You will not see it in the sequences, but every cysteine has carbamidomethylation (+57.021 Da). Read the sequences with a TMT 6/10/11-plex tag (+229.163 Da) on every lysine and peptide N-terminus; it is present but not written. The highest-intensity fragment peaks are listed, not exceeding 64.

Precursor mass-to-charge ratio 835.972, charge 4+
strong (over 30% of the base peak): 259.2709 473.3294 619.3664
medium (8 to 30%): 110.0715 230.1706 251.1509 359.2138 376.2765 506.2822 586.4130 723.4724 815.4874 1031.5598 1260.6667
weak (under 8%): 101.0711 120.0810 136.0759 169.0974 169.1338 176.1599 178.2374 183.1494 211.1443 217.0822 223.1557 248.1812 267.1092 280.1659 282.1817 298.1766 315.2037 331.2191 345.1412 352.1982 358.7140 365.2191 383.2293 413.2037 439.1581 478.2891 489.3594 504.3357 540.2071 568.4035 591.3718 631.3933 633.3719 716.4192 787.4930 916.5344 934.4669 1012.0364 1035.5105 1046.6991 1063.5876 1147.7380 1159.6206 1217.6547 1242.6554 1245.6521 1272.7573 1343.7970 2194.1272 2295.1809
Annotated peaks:
y1 +K: 376.2765
y2 +P: 473.3294
y3 +L: 586.4130
y4 +H: 723.4724
y7 +PLI: 1046.6991
y8 +T: 1147.7380
b1 +E: 359.2138
b2 +F: 506.2822
b3 +L: 619.3664
b4 +P: 716.4192
b5 +V: 815.4874
b6 +T: 916.5344
b7 +D: 1031.5598
b8 +Q: 1159.6206
b9 +T: 1260.6667
b18: 2194.1272
b19 +T: 2295.1809
y3-H2O: 568.4035
b9-H2O: 1242.6554
a1: 331.2191
a2: 478.2891
a3: 591.3718
a5: 787.4930
int. PA: 169.0974
int. LP-CO: 183.1494
int. LP: 211.1443
int. TD: 217.0822
int. LH-CO: 223.1557
int. LH: 251.1509
int. HE: 267.1092
int. PVT-H2O: 280.1659
int. PAL: 282.1817
int. PVT: 298.1766
int. TDQ: 345.1412
int. TLH: 352.1982
int. TPAL: 383.2293
int. PVTD: 413.2037
int. HEGN[+0.9840]: 439.1581
int. PALTLH: 633.3719
Q immonium: 101.0711
H immonium: 110.0715
F immonium: 120.0810
whole tag: 230.1706
First choice: EFLPVTDQTPALTLHEGN[+0.9840]TPLIHLPK (confidence 30%); else EFLPVTDQTPALTLHEGNTPLIHLPK via the M+1 peak (confidence 20%)
A deamidated peptide is hard to tell from a heavier isotope of the unmodified one.
Measured neutral mass: 3339.859 Da

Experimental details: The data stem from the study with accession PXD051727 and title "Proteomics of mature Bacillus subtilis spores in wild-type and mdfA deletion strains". Source organism: Bacillus subtilis PY79. Sample details: strain: PY79; material: mature spores; extract: high pH reversed-phase peptide fraction; fraction: 5. Digestion: trypsin. Acquisition was done on Orbitrap Fusion.